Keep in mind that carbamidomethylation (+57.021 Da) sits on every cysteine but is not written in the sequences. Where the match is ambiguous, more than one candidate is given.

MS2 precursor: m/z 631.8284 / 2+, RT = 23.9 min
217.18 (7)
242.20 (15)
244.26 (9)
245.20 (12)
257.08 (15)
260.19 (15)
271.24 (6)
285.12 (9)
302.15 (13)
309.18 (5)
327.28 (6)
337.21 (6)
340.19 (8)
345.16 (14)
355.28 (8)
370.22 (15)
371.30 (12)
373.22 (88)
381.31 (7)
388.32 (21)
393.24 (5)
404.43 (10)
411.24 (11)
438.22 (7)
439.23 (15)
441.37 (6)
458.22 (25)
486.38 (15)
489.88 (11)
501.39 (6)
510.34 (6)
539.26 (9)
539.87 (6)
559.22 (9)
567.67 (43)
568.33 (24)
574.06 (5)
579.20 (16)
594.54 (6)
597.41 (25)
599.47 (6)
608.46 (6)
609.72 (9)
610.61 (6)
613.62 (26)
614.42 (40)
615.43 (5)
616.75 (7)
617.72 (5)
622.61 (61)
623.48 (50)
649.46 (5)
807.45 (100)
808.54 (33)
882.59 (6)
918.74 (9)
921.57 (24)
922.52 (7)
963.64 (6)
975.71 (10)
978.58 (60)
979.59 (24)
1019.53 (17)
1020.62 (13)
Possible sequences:
  GAGVGNPLSEHPK (99%)
Modifications: none; Chemical formula: C54H87N17O18; Precursor error: +0.6 ppm; Share of listed intensity explained: 46%; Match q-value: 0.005; Protein: Putative aldehyde dehydrogenase (SAV2122, Q99SD6); Position in protein: 203-215; Organism: Staphylococcus aureus; Observed mass: 1261.642 Da; Cleavage: one end was not made by the enzyme; Order not fixed by the main ion series: G1-A2, P7-L8, P12-K13
Identified fragments: 244.26 (y2) | 381.31 (y3) | 510.34 (y4) | 597.41 (y5) | 807.45 (y7) | 404.43 (y7^2+) | 921.57 (y8) | 978.58 (y9) | 489.88 (y9^2+) | 539.26 (y10^2+) | 567.67 (y11^2+) | 285.12 (b4) | 882.59 (b10) | 1019.53 (b11) | 438.22 (b6-H2O) | 439.23 (b6-NH3) | 649.46 (b8-NH3) | 622.61 (prec-H2O^2+) | 808.54 (y7 iso1) | 922.52 (y8 iso1) | 979.59 (y9 iso1) | 1020.62 (b11 iso1)

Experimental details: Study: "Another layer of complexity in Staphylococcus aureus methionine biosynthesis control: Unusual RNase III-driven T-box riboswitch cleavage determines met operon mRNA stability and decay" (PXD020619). Species of origin: Staphylococcus aureus subsp. aureus str. Newman. Conditions of this sample: strain: Newman; material: cells; medium: chemically defined medium without methionine; treatment: methionine addition after methionine deprivation; dose: 10 mM methionine; time: 240 min after methionine addition; method: Orbitrap Elite, label-free. Enzyme used for proteolysis: trypsin. Method used for fragmentation: CID. Fragment m/z values are accurate only to about 0.5.